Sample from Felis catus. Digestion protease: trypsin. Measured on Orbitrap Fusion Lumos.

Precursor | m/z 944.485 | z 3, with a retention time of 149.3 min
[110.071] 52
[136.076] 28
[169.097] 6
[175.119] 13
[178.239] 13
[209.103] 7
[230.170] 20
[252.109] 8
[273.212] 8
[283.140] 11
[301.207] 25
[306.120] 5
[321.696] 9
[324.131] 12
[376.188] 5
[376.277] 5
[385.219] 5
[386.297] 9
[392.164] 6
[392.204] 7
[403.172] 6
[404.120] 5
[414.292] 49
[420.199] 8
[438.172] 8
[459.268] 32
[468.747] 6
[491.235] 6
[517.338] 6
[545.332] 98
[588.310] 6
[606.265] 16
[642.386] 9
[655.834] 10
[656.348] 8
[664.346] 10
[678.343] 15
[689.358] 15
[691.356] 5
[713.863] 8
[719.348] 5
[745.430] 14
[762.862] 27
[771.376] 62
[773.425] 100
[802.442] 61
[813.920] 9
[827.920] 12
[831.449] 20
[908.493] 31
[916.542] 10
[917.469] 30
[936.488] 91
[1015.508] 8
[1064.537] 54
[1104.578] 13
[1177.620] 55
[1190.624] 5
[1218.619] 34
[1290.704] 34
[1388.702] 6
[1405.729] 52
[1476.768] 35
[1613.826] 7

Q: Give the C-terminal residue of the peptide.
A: R, that is, arginine.

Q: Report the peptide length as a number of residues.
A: 23 amino acid residues.

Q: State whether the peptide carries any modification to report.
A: Yes. What should be reported: a TMT 6/10/11-plex tag on the N-terminus.

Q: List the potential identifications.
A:
- [+229.1629]-AIMPMYPANHADIIFDITEGNLR (almost certain, 99%)

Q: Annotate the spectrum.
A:
| m/z | ion |
|---|---|
| 175.119 | y1 |
| 459.268 | y4 |
| 588.310 | y5 |
| 689.358 | y6 |
| 802.442 | y7 |
| 917.469 | y8 |
| 1064.537 | y9 |
| 1177.620 | y10 |
| 1290.704 | y11 |
| 1405.729 | y12 |
| 1476.768 | y13 |
| 1613.826 | y14 |
| 301.207 | b1 |
| 414.292 | b2 |
| 545.332 | b3 |
| 642.386 | b4 |
| 773.425 | b5 |
| 936.488 | b6 |
| 1104.578 | b8 |
| 1218.619 | b9 |
| 678.343 | b10++ |
| 713.863 | b11++ |
| 771.376 | b12++ |
| 827.920 | b13++ |
| 1015.508 | b16++ |
| 385.219 | y3-NH3 |
| 1388.702 | y12-NH3 |
| 762.862 | b12-NH3++ |
| 273.212 | a1 |
| 386.297 | a2 |
| 517.338 | a3 |
| 745.430 | a5 |
| 908.493 | a6 |
| 1190.624 | a9 |
| 169.097 | PA internal |
| 209.103 | HA internal |
| 252.109 | NH internal |
| 283.140 | PAN internal |
| 324.131 | HAD internal |
| 376.188 | IFD internal |
| 392.164 | PMY internal |
| 420.199 | PANH internal |
| 438.172 | NHAD internal |
| 491.235 | PANHA internal |
| 606.265 | PANHAD internal |
| 110.071 | imm H |
| 136.076 | imm Y |
| 230.170 | intact tag |

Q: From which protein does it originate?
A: Fibulin-1 (FBLN1, A0ABI7Y0U6), residues 622 to 644.

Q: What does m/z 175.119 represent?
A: It is y1 at m/z 175.119: the last residue (R), charge 1+.